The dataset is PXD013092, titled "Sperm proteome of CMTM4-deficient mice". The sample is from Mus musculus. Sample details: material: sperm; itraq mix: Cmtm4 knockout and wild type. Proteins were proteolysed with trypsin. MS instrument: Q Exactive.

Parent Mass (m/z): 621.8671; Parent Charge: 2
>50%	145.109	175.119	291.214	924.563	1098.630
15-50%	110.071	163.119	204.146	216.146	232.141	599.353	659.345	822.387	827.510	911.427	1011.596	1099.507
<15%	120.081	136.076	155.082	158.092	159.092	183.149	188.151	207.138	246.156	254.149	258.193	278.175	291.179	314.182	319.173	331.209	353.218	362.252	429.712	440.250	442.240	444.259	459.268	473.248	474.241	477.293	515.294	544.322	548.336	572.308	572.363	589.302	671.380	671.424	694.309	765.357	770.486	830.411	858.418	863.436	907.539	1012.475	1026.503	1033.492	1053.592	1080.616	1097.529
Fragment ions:
ion	m/z
intact tag	145.11
y1-NH3+	158.09
y1+	175.12
a1+	204.15
b1+	232.14
int PGV	254.15
a2+	291.18
y3-NH3+	314.18
b2+	319.17
y3+	331.21
int PGVV	353.22
y4-NH3+	442.24
y4+	459.27
b4+	473.25
b6+	671.38
y6+	671.42
y7+	770.49
y8+	827.51
y9-NH3+	907.54
y9+	924.56
y10+	1011.60
Sequence: (+144.10)-SSPGVVIQGVR
Match confidence: confident, 99%
Could also be: n/a
PTMs: an iTRAQ 4-plex tag on the N-terminus; Bonds covered: 9 of 10; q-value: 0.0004; Order not fixed by the main ion series: G9-V10